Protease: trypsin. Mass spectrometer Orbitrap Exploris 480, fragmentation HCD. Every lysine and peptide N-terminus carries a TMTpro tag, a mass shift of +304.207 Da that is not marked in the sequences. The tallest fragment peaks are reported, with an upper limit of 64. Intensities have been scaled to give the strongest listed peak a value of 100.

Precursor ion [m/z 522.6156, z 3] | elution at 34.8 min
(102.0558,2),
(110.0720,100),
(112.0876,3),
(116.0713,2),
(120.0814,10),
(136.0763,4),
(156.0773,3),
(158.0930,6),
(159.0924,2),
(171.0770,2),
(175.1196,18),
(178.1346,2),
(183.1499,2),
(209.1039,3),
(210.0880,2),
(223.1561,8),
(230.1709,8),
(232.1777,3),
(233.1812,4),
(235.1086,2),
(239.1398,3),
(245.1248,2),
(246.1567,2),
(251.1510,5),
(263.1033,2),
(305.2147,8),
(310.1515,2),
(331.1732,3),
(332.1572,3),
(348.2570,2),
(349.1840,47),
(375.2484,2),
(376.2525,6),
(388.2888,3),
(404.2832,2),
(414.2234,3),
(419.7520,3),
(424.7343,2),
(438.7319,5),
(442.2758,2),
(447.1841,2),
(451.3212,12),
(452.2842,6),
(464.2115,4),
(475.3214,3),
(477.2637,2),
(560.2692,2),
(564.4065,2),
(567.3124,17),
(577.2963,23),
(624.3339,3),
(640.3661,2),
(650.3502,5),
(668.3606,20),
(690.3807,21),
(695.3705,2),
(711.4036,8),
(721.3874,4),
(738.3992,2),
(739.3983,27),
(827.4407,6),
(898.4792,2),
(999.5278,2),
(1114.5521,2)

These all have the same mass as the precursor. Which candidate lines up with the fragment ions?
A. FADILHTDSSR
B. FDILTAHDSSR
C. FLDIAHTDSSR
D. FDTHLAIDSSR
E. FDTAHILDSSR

E, FDTAHILDSSR.

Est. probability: 99%
Peak labels: 110.0720 (immonium H), 112.0876 (immonium R-NH3), 120.0814 (immonium F), 158.0930 (y1-NH3), 175.1196 (y1), 209.1039 (AH internal), 223.1561 (HI-CO internal), 245.1248 (y2-NH3), 251.1510 (HI internal), 305.2147 (intact tag), 310.1515 (TAH internal), 331.1732 (y3-H2O), 332.1572 (y3-NH3), 349.1840 (y3), 414.2234 (y7++), 438.7319 (b5++), 447.1841 (y4-NH3), 452.2842 (b1), 464.2115 (y4), 560.2692 (y5-NH3), 567.3124 (b2), 577.2963 (y5), 640.3661 (a3), 650.3502 (b3-H2O), 668.3606 (b3), 690.3807 (y6), 711.4036 (a4), 721.3874 (b4-H2O), 739.3983 (b4), 827.4407 (y7), 898.4792 (y8), 999.5278 (y9), 1114.5521 (y10)